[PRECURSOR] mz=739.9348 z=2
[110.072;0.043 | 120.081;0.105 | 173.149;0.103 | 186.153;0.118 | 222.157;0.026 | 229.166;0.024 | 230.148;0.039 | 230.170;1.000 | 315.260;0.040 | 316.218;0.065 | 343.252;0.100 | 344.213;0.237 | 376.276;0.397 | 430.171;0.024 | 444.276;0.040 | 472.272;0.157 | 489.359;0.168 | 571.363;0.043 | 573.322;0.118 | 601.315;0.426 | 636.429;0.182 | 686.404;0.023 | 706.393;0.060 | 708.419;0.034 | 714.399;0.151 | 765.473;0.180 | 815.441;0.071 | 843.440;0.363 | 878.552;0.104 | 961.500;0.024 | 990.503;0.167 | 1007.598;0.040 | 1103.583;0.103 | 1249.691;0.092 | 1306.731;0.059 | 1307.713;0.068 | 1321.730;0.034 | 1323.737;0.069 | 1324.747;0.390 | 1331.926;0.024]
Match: [+229.1629]-NQEIEFLK[+229.1629] - secure, 99%
Elemental formula: C62[13C]8H113N13[15N]2O19
Monoisotopic mass: 1477.8546 Da
Explained intensity: 74%
Backbone bonds with an ion: 7 of 7
Protein's organism: Homo sapiens
Neutral mass: 1477.855 Da
Peptide ends: one end was not made by the enzyme
What each peak is:
[110.072;0.043 n/a | 120.081;0.105 immonium F | 173.149;0.103 n/a | 186.153;0.118 n/a | 222.157;0.026 n/a | 229.166;0.024 n/a | 230.148;0.039 n/a | 230.170;1.000 cleaved tag | 315.260;0.040 n/a | 316.218;0.065 a1 | 343.252;0.100 n/a | 344.213;0.237 b1 | 376.276;0.397 y1 | 430.171;0.024 n/a | 444.276;0.040 a2 | 472.272;0.157 b2 | 489.359;0.168 y2 | 571.363;0.043 n/a | 573.322;0.118 a3 | 601.315;0.426 b3 | 636.429;0.182 y3 | 686.404;0.023 a4 | 706.393;0.060 n/a | 708.419;0.034 n/a | 714.399;0.151 b4 | 765.473;0.180 y4 | 815.441;0.071 a5 | 843.440;0.363 b5 | 878.552;0.104 y5 | 961.500;0.024 n/a | 990.503;0.167 b6 | 1007.598;0.040 y6 | 1103.583;0.103 b7 | 1249.691;0.092 n/a | 1306.731;0.059 n/a | 1307.713;0.068 n/a | 1321.730;0.034 n/a | 1323.737;0.069 n/a | 1324.747;0.390 n/a | 1331.926;0.024 n/a]

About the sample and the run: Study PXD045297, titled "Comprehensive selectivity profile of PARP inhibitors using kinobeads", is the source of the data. Sample species: Homo sapiens. Experimental condition: material: lysate mix of HEK293, K-562, HepG2 cells and placenta; method: kinobeads pull-down, TMT labelled. The peptides result from digestion with trypsin.